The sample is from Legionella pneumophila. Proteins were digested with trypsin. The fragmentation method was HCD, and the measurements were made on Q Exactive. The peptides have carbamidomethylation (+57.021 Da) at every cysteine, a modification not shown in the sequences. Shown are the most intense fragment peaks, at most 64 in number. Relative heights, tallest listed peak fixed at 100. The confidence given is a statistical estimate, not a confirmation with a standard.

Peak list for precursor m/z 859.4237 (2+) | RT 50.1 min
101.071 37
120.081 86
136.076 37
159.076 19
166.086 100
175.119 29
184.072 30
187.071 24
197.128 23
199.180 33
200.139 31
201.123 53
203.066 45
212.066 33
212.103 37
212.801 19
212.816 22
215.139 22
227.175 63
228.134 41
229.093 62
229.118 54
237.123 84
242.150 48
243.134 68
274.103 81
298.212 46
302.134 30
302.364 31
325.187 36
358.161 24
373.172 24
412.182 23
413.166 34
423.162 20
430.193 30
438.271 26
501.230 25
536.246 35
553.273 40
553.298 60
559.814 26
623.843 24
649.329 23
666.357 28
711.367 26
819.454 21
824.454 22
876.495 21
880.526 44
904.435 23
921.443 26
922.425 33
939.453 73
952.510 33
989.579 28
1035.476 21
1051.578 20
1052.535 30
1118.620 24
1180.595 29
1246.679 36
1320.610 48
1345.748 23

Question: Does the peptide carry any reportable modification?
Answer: No.

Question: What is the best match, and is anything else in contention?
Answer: NNPGGLLDSAIQVSDAF (99%)

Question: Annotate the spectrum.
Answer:
101.071: imm Q
120.081: imm F
166.086: y1
212.066: b2-NH3
212.103: PGG internal
228.134: GGL internal
229.093: b2
237.123: y2
274.103: DSA internal
302.134: VSD internal
325.187: PGGL internal
373.172: VSDA internal
423.162: b5-NH3
430.193: QVSD internal
438.271: PGGLL internal
536.246: b6-NH3
553.273: b6
553.298: PGGLLD internal
649.329: b7-NH3
666.357: b7
921.443: b10-H2O
922.425: b10-NH3
939.453: b10
1052.535: b11
1180.595: b12

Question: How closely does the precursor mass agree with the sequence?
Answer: The m/z calculates to 859.4232, so the error is +0.6 ppm.